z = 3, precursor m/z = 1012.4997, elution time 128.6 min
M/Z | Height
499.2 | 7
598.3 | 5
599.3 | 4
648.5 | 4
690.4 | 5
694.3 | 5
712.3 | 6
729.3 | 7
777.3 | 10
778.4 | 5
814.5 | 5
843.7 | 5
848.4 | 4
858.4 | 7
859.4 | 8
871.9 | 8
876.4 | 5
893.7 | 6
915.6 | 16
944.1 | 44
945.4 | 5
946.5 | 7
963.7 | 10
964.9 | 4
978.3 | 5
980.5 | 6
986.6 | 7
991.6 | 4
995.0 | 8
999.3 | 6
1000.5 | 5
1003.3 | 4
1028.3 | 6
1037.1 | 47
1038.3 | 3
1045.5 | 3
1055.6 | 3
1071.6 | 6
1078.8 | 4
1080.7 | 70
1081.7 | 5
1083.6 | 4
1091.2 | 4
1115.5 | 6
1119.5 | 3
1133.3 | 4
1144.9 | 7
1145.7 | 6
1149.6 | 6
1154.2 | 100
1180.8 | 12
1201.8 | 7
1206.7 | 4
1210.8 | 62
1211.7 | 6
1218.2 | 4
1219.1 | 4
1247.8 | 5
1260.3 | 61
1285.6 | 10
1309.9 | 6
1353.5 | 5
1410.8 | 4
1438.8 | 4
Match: NTDSVVIFSGEGSDELTQGYIYFHK[+229.1629]
How sure: 0.99
Alternative assignments: none close
Calculated mass: 3034.4763 Da
Precursor error: +0.3 ppm
Intensity explained: 66%
Bonds covered: 9 of 24
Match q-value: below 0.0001
Measured neutral mass: 3034.477 Da
Residues whose order the peaks leave open: N1-T2, D3-V5, G10-E11, D14-K25
Annotated peaks: y12++ 871.9, y13++ 915.6, y14++ 944.1, y16++ 1037.1, y17++ 1080.7, y18++ 1154.2, y19++ 1210.8, y20++ 1260.3, y23++ 1410.8, b7 729.3, b9 963.7, b11 1149.6, b12 1206.7, b5-H2O 499.2, b6-H2O 598.3, b7-NH3 712.3, b8-H2O 858.4, b8-NH3 859.4, b9-NH3 946.5

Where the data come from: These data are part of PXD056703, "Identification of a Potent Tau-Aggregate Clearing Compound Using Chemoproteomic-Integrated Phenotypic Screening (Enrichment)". The sample was obtained from Homo sapiens. The sample: strain: SH-SY5Y; material: cell lysate; extract: streptavidin enrichment of probe-labelled proteins. Digestion protease: trypsin. Note that the data were acquired on Orbitrap Fusion Lumos with CID fragmentation. Fragment masses are of low resolution, good to about 0.5 m/z.